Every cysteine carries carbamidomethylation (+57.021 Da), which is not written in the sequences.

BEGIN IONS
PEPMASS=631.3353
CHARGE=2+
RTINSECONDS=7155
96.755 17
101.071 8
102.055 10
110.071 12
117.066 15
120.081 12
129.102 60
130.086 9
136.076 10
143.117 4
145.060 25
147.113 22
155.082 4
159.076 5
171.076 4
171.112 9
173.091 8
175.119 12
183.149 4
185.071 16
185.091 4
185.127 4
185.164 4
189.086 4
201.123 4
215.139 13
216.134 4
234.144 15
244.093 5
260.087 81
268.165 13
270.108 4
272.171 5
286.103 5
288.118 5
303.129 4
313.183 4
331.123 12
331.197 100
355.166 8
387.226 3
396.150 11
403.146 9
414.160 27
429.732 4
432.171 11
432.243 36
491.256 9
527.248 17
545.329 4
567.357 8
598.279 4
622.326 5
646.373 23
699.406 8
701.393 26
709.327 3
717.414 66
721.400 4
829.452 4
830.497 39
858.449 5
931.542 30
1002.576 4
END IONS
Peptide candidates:
1. SGDATIATLTPSK: 0.99
Modifications: none
Calculated mass: 1260.6561 Da
Precursor error: -0.1 ppm
Intensity explained: 73%
Backbone bonds with an ion: 11 of 12
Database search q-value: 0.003
Precursor neutral mass: 1260.656 Da
Fragment ions: 117.066 (a2), 129.102 (y1-H2O), 130.086 (y1-NH3), 145.060 (b2), 147.113 (y1), 155.082 (internal AT-H2O), 173.091 (internal AT), 185.091 (internal PS), 185.127 (internal IA), 215.139 (internal TI), 216.134 (y2-H2O), 234.144 (y2), 244.093 (internal GDA), 260.087 (b3), 270.108 (internal DAT-H2O), 288.118 (internal DAT), 303.129 (a4), 313.183 (y3-H2O), 331.123 (b4), 331.197 (y3), 387.226 (internal TIAT), 414.160 (b5-H2O), 432.171 (b5), 432.243 (y4), 527.248 (b6-H2O), 545.329 (y5), 598.279 (b7-H2O), 622.326 (parent-H2O++), 646.373 (y6), 699.406 (y7-H2O), 717.414 (y7), 830.497 (y8), 931.542 (y9), 1002.576 (y10)

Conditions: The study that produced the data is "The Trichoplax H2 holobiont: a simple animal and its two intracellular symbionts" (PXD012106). organism=Trichoplax sp. H2. Recorded for this sample: material: whole animals. The proteins underwent trypsin digestion. Precursors were fragmented using HCD; instrument: Q Exactive.